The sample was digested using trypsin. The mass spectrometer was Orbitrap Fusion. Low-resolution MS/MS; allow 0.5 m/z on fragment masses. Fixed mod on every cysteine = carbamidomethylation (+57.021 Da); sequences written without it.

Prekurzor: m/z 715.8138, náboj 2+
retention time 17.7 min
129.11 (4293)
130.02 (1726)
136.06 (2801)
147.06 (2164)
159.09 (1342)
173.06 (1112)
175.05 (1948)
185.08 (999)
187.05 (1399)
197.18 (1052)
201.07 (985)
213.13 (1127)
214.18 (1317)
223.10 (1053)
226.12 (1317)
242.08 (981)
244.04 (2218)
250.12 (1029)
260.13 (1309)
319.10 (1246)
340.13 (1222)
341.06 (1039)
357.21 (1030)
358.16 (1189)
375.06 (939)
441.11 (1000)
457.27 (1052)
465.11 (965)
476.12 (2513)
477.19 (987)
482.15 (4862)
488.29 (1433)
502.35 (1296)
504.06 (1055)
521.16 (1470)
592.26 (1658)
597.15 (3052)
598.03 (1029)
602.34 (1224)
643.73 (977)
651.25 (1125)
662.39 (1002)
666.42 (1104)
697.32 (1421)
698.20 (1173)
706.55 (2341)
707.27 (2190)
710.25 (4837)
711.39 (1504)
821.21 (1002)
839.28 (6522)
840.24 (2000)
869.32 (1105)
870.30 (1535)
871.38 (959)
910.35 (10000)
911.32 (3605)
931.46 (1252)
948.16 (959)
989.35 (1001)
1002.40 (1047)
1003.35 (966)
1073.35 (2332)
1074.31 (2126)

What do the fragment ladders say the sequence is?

The precursor has m/z 715.8138 and charge 2+, which gives a neutral mass of 1429.613 Da.

For the y series, read from the C-terminus and start from water plus a proton (19.018):
y1 175.05: +156.03 = R
y3 319.10: +144.05 = possibly G + S
y4 482.15: +163.05 = Y
y5 597.15: +115.00 = D
y6 710.25: +113.10 = L/I
y7 839.28: +129.03 = E
y8 910.35: +71.07 = A
y9 1073.35: +163.00 = Y
From: last y ion; to: whole peptide (MH+); difference: 357.27 = residues left unassigned

b series, reading in from the N-terminus, initial value a proton (1.007):
b ion 244.04: +243.03 = possibly D + K/Q, or E + N, or G + W, or R + S
b ion 358.16: +114.12 = N
b ion 521.16: +163.00 = Y
b ion 592.26: +71.10 = A

Sequence with mass gaps: [243.03]NYAELDY[144.05]R. I and L are not distinguished.

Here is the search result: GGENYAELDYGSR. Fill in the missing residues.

243.03 = GGE (calculated 243.086)
144.05 = GS (calculated 144.053)
The whole peptide comes to 1429.611 Da, against 1429.613 measured.

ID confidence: very high, 99%
Ions assigned: Y immonium at 136.06, y1 at 175.05, b3 at 244.04, y3 at 319.10, b4-H2O at 340.13, b4 at 358.16, y4-NH3 at 465.11, y4 at 482.15, b5-NH3 at 504.06, b5 at 521.16, b6 at 592.26, y5 at 597.15, y5 iso1 at 598.03, y6 at 710.25, y6 iso1 at 711.39, y7 at 839.28, y7 iso1 at 840.24, y8 at 910.35, y8 iso1 at 911.32, y9 at 1073.35